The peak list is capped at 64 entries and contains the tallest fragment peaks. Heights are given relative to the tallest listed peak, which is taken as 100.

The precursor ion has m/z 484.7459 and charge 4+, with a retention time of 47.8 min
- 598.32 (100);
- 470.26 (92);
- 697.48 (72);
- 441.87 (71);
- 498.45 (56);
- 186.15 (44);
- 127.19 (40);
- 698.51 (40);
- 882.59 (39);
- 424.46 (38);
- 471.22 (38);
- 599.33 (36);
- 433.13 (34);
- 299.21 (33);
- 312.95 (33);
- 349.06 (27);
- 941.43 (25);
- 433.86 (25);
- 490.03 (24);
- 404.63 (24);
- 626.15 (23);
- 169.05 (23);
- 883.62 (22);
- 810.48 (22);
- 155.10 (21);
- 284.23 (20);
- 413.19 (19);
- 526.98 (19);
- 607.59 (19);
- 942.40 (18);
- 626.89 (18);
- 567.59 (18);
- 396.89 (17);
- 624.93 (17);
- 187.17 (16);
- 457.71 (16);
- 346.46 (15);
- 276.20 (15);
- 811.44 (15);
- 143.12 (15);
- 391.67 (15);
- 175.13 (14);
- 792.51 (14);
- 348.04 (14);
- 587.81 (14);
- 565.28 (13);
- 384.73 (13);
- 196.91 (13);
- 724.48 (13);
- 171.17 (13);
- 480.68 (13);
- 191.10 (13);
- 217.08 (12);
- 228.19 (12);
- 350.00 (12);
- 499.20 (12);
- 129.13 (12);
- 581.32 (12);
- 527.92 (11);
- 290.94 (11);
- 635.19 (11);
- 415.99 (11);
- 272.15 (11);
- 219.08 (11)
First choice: GPVGHGFASMLGQVQGHTR - 99%
Monoisotopic mass: 1934.9533 Da | Precursor mass error: +0.6 ppm | Backbone bonds with an ion: 11 of 18 | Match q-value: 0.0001 | Protein match: Formaldehyde activating enzyme homolog (fae, A0A2N9AUZ8) | Precursor neutral mass: 1934.954 Da | Residues whose order the peaks leave open: G1-P2, V3-A8, G12-Q13
Identified fragments:
- 598.32 (100) = y5+;
- 470.26 (92) = y4+;
- 697.48 (72) = y6+;
- 441.87 (71) = y8++;
- 498.45 (56) = y9++;
- 186.15 (44) = n/a;
- 127.19 (40) = a2+;
- 698.51 (40) = y6+ isotope;
- 882.59 (39) = y8+;
- 424.46 (38) = n/a;
- 471.22 (38) = n/a;
- 599.33 (36) = y5+ isotope;
- 433.13 (34) = n/a;
- 299.21 (33) = n/a;
- 312.95 (33) = n/a;
- 349.06 (27) = n/a;
- 941.43 (25) = b10+;
- 433.86 (25) = n/a;
- 490.03 (24) = n/a;
- 404.63 (24) = n/a;
- 626.15 (23) = n/a;
- 169.05 (23) = n/a;
- 883.62 (22) = y8+ isotope;
- 810.48 (22) = b9+;
- 155.10 (21) = b2+;
- 284.23 (20) = n/a;
- 413.19 (19) = y3+;
- 526.98 (19) = n/a;
- 607.59 (19) = y11++;
- 942.40 (18) = b10+ isotope;
- 626.89 (18) = n/a;
- 567.59 (18) = n/a;
- 396.89 (17) = b9-H2O++;
- 624.93 (17) = n/a;
- 187.17 (16) = n/a;
- 457.71 (16) = n/a;
- 346.46 (15) = n/a;
- 276.20 (15) = y2+;
- 811.44 (15) = b9+ isotope;
- 143.12 (15) = n/a;
- 391.67 (15) = n/a;
- 175.13 (14) = y1+;
- 792.51 (14) = n/a;
- 348.04 (14) = n/a;
- 587.81 (14) = n/a;
- 565.28 (13) = n/a;
- 384.73 (13) = n/a;
- 196.91 (13) = n/a;
- 724.48 (13) = n/a;
- 171.17 (13) = n/a;
- 480.68 (13) = n/a;
- 191.10 (13) = n/a;
- 217.08 (12) = n/a;
- 228.19 (12) = n/a;
- 350.00 (12) = n/a;
- 499.20 (12) = n/a;
- 129.13 (12) = n/a;
- 581.32 (12) = y5-NH3+;
- 527.92 (11) = n/a;
- 290.94 (11) = n/a;
- 635.19 (11) = n/a;
- 415.99 (11) = n/a;
- 272.15 (11) = n/a;
- 219.08 (11) = n/a

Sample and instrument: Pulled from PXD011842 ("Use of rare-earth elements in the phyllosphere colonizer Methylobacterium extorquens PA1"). The biological material was derived from Methylorubrum extorquens PA1. Conditions of this sample: strain: PA1; material: bacterial cells; setting: in planta (Arabidopsis thaliana phyllosphere). Cleaved with trypsin. How were the spectra acquired? On Orbitrap Fusion, using HCD. MS2 resolution: low (0.5 m/z tolerance).